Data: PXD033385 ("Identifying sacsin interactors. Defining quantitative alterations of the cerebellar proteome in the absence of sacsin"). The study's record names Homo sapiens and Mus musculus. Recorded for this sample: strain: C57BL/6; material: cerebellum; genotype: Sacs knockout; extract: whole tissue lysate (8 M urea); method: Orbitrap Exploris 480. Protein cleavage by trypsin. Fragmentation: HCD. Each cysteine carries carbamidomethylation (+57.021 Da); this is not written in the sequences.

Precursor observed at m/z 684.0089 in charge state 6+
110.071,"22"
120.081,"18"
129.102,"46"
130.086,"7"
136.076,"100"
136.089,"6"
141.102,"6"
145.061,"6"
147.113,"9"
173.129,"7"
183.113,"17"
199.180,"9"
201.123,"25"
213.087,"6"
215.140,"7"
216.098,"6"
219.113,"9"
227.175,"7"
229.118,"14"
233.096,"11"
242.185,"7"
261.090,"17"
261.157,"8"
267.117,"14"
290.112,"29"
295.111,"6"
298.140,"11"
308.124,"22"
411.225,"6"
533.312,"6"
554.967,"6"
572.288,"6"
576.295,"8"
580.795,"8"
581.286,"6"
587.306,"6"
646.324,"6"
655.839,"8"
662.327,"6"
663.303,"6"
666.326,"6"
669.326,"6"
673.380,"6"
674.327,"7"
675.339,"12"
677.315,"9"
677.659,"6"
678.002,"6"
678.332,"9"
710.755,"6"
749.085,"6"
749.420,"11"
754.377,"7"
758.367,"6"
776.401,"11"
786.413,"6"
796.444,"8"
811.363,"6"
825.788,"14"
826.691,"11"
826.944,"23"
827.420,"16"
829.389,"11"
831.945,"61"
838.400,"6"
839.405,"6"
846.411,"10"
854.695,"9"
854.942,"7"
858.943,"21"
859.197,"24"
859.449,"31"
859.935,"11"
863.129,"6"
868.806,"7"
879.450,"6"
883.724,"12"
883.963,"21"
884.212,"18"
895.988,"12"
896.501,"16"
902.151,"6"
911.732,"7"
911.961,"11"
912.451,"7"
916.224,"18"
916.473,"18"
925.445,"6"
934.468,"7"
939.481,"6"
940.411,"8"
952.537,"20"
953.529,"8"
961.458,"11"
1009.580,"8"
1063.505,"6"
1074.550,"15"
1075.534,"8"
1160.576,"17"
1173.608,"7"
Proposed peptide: GSYMEVEDNRSQVETEDLILKPGVVHVIDIDRGEEK (strong)
Mods: none
Elemental formula: C175H284N48O63S
Calculated mass: 4098.0216 Da
Explained intensity: 36%
Bond coverage: 14 of 35
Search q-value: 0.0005
From protein: Aquaporin-4 (Aqp4, P55088)
Protein's organism: Mus musculus
Order taken from the database: G1-S2, M4-V13, T15-E16, P22-V25, D29-E35
Ions assigned: 110.071 (immonium H); 129.102 (y1-H2O); 130.086 (y1-NH3); 136.076 (immonium Y); 145.061 (b2); 147.113 (y1); 290.112 (b3-H2O); 308.124 (b3); 554.967 (y15³⁺); 587.306 (y10²⁺); 655.839 (y11²⁺); 710.755 (y19³⁺); 749.085 (y20³⁺); 749.420 (y20³⁺ M+1); 825.788 (y22³⁺); 831.945 (y15²⁺); 868.806 (y23³⁺); 895.988 (y16²⁺); 952.537 (y17²⁺); 961.458 (y8); 1074.550 (y9); 1173.608 (y10)